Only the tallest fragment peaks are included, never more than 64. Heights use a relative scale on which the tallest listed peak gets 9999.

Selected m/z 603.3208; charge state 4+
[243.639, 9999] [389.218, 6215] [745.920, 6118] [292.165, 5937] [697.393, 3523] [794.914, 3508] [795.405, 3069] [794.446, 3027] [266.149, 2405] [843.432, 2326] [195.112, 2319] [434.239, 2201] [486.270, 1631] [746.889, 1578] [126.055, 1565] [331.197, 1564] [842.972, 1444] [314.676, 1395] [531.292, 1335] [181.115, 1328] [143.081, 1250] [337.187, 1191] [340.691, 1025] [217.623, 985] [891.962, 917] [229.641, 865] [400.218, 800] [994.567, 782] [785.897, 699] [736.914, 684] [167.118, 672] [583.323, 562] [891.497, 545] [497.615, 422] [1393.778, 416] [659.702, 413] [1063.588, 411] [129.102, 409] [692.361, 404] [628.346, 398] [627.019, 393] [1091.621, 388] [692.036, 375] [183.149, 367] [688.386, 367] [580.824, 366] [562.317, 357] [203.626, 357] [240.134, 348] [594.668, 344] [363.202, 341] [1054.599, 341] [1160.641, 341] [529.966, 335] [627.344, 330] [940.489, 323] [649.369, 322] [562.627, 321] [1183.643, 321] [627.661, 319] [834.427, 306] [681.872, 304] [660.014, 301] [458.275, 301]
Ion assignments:
331.197: y3 +PSK
794.914: y14^2
843.432: y15^2 +P
562.627: y15^3
891.962: y16^2 +P
940.489: y17^2 +P
692.036: y19^3 +PP
143.081: b2 +AA
240.134: b3 +P
337.187: b4 +P
434.239: b5 +P
531.292: b6 +P
628.346: b7 +P
129.102: y1-18
400.218: y4-98
1054.599: y10-98
1183.643: y11-98
1393.778: y13-98
697.393: y13-98^2
745.920: y14-98^2
785.897: y14-18^2
794.446: y15-98^2
834.427: y15-18^2
842.972: y16-98^2
891.497: y17-98^2
266.149: int. APP
292.165: int. PPP
363.202: int. APPP
389.218: int. PPPP
486.270: int. PPPPP
583.323: int. PPPPPP
Potential peptides:
1. AAPPPPPPPPPLESSPRVKS(ph)PSK (80%)
2. AAPPPPPPPPPLESS(ph)PRVKSPSK (10%)
3. AAPPPPPPPPPLES(ph)SPRVKSPSK (5%)
Same sequence; the site is what is uncertain.

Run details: Protein digestion was performed with trypsin. For these measurements the instrument was Orbitrap Exploris 480 and fragmentation was done by HCD.